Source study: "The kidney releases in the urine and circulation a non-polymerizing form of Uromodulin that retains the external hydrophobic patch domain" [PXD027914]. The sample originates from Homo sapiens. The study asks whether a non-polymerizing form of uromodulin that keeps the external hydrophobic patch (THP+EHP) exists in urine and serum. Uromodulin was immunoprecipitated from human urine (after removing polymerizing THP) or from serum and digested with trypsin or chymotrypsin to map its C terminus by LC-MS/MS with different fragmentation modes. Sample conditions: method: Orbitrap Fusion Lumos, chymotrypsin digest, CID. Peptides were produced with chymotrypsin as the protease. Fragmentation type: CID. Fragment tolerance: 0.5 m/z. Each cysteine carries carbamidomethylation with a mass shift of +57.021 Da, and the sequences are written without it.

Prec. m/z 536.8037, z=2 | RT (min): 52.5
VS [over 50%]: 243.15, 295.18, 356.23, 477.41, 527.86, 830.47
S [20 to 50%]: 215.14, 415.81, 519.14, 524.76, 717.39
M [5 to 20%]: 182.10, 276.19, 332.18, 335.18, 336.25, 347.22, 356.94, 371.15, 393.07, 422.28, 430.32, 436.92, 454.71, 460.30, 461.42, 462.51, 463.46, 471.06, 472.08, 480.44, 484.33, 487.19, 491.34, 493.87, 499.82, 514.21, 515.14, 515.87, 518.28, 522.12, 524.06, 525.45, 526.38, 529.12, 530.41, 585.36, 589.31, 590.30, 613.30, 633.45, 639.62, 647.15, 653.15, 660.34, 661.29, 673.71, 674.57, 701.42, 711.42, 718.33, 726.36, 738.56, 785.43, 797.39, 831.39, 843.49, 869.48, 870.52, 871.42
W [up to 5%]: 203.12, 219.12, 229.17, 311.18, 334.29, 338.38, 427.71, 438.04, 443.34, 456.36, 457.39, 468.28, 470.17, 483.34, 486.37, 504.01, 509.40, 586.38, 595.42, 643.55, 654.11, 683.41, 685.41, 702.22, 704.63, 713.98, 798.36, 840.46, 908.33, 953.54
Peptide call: LELGAEIART, 0.99
Elemental formula: C46H81N13O16
Precursor mass error: +0.4 ppm
Bond coverage: 8 of 9
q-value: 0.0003
Termini: one end was not made by the enzyme
Residues whose order the peaks leave open: L1-E2
Marked peaks: 527.86 is parent-H2O 2+ | 295.18 is y5 2+ | 356.23 is b3 | 243.15 is b2 | 830.47 is y8 | 477.41 is b9 2+ | 717.39 is y7 | 415.81 is y8 2+ | 215.14 is a2 | 589.31 is y5 | 831.39 is y8 iso1 | 460.30 is y4 | 347.22 is y3 | 484.33 is b5 | 660.34 is y6 | 726.36 is b7 | 276.19 is y2 | 613.30 is b6 | 797.39 is b8 | 718.33 is y7 iso1 | 661.29 is y6 iso1 | 590.30 is y5 iso1 | 953.54 is b9 | 798.36 is b8 iso1